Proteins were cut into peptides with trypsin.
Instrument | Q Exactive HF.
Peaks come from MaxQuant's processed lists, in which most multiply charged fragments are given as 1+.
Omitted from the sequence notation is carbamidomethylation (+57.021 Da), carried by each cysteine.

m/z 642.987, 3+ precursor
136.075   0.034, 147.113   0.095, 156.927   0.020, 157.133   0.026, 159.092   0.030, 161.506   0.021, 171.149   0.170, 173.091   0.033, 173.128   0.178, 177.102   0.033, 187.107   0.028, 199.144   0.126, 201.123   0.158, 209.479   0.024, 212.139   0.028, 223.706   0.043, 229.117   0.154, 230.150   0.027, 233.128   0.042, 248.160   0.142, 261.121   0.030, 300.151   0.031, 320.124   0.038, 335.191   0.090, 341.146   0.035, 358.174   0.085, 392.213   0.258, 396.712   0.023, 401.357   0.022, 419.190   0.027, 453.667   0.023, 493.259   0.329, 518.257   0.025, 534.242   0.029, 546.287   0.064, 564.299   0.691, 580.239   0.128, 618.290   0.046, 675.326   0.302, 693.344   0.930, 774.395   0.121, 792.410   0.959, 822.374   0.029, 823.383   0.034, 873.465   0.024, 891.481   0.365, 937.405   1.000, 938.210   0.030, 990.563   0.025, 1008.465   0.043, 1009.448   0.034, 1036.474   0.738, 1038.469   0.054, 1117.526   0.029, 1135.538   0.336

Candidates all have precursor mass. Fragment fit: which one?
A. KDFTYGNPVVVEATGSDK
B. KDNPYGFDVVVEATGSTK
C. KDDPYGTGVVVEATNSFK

(B)
b and y ion matches: 1 for A, 17 for B and 1 for C.

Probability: 99%
Peak identities:
136.075 immonium Y
147.113 y1
159.092 y3-H2O++
171.149 internal-VV-CO
173.091 internal-AT
199.144 internal-VV
201.123 internal-VE-CO
229.117 internal-VE
230.150 y2-H2O
233.128 internal-PY-CO
248.160 y2
261.121 internal-PY
320.124 internal-GFD
335.191 y3
341.146 b3-NH3
358.174 b3
392.213 y4
396.712 y8++
419.190 internal-GFDV
493.259 y5
546.287 y6-H2O
564.299 y6
580.239 internal-PYGFD
618.290 b5
675.326 y7-H2O
693.344 y7
774.395 y8-H2O
792.410 y8
822.374 b7
873.465 y9-H2O
891.481 y9
937.405 b8
990.563 y10
1036.474 b9
1117.526 b10-H2O
1135.538 b10